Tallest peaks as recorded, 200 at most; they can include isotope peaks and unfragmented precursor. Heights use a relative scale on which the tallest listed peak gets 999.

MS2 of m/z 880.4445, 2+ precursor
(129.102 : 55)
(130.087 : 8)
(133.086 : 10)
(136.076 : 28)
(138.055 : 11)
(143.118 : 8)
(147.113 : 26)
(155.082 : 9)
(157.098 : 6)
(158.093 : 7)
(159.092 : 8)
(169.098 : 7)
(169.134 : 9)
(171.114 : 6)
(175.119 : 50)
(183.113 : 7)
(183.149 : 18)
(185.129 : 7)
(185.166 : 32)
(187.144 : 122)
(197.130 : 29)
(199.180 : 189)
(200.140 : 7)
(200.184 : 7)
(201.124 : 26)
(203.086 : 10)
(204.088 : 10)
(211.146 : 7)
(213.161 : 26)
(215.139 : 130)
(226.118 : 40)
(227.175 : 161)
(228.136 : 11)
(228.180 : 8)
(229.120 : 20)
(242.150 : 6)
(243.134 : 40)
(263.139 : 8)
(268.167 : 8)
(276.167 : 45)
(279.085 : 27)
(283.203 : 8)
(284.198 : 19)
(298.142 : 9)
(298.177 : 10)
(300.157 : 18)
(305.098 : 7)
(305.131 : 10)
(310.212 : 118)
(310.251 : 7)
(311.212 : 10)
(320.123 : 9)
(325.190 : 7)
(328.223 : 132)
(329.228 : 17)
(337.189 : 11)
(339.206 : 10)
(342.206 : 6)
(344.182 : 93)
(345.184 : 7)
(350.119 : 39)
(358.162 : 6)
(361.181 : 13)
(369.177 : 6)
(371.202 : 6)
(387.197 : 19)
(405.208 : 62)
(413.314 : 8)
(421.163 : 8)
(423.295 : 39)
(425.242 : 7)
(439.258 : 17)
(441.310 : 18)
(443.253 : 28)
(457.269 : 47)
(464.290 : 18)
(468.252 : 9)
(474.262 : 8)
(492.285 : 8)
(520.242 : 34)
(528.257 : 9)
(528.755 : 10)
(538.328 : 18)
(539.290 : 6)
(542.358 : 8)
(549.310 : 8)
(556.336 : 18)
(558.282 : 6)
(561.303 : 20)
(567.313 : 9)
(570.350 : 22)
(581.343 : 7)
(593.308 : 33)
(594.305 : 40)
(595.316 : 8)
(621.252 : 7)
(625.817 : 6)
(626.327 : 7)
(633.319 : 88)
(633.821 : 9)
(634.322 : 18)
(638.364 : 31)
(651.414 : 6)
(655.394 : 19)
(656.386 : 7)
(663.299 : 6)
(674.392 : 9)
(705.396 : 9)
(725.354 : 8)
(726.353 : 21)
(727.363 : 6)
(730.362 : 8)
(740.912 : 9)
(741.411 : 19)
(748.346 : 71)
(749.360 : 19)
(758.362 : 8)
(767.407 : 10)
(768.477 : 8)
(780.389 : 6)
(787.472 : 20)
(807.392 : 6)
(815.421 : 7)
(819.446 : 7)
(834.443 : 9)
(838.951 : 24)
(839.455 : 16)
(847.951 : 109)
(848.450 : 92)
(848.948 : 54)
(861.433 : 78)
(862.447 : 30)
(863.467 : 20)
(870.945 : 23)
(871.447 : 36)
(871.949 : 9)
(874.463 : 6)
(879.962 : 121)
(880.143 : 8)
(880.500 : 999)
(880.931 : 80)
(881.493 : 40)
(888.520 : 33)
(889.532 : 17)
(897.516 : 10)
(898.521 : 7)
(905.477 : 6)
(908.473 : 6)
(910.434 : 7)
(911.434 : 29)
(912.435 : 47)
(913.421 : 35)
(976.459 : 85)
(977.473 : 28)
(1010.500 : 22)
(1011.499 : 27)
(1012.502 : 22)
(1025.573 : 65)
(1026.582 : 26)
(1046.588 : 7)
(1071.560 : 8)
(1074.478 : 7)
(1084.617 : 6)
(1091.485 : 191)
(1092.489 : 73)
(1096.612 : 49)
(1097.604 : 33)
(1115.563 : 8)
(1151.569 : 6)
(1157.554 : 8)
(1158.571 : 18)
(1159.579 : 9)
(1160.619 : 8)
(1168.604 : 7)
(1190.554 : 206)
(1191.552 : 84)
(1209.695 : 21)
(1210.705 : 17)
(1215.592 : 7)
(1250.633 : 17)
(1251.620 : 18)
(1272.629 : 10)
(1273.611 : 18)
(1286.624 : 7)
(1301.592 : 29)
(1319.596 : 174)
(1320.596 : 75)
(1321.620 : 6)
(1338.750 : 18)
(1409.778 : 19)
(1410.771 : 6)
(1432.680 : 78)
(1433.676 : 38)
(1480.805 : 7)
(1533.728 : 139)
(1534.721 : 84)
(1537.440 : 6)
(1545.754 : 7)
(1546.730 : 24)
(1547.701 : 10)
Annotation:
| m/z | ion |
|---|---|
| 158.093 | y1-NH3 |
| 175.119 | y1 |
| 187.144 | internal IT-CO |
| 197.130 | internal IT-H2O |
| 199.180 | a2 |
| 200.184 | a2 iso1 |
| 201.124 | internal EV-CO |
| 215.139 | internal IT |
| 227.175 | b2 |
| 228.180 | b2 iso1 |
| 229.120 | internal EV |
| 243.134 | internal LE |
| 276.167 | y2 |
| 310.212 | b3-H2O |
| 311.212 | b3-H2O iso1 |
| 328.223 | b3 |
| 329.228 | b3 iso1 |
| 344.182 | internal TLE |
| 345.184 | internal TLE iso1 |
| 358.162 | internal LDE |
| 387.197 | y3-H2O |
| 405.208 | y3 |
| 413.314 | a4 |
| 423.295 | b4-H2O |
| 441.310 | b4 |
| 443.253 | internal TLEV |
| 542.358 | a5 |
| 570.350 | b5 |
| 633.319 | y5 |
| 634.322 | y5 iso1 |
| 651.414 | b6-H2O |
| 748.346 | y6 |
| 758.362 | y13-H2O²⁺ |
| 861.433 | y7 |
| 871.447 | p-H2O²⁺ |
| 871.949 | p-H2O²⁺ iso1 |
| 976.459 | y8 |
| 1091.485 | y9 |
| 1092.489 | y9 iso1 |
| 1190.554 | y10 |
| 1191.552 | y10 iso1 |
| 1301.592 | y11-H2O |
| 1319.596 | y11 |
| 1320.596 | y11 iso1 |
| 1432.680 | y12 |
| 1433.676 | y12 iso1 |
| 1533.728 | y13 |
| 1534.721 | y13 iso1 |
Putative peptide: IITLEVDDLDLDETR
Match probability: 90%
Other candidates: none found
Elemental formula: C75H126N18O30; Monoisotopic mass: 1758.8887 Da; Matched intensity: 45%; Protein match: Uncharacterized protein (PSYICH_LOCUS8387, A0A9P0D1C8); Position in protein: 362-376; Taxon: Psylliodes chrysocephalus; Measured neutral mass: 1758.874 Da

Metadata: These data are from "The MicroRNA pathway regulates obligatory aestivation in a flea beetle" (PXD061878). Organism of origin: Psylliodes chrysocephalus. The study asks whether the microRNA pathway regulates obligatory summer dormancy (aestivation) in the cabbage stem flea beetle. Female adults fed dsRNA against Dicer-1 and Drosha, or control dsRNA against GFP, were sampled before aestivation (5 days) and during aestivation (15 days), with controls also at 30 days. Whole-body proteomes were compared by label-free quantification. Proteins were proteolysed with trypsin. These are HCD spectra acquired on Q Exactive.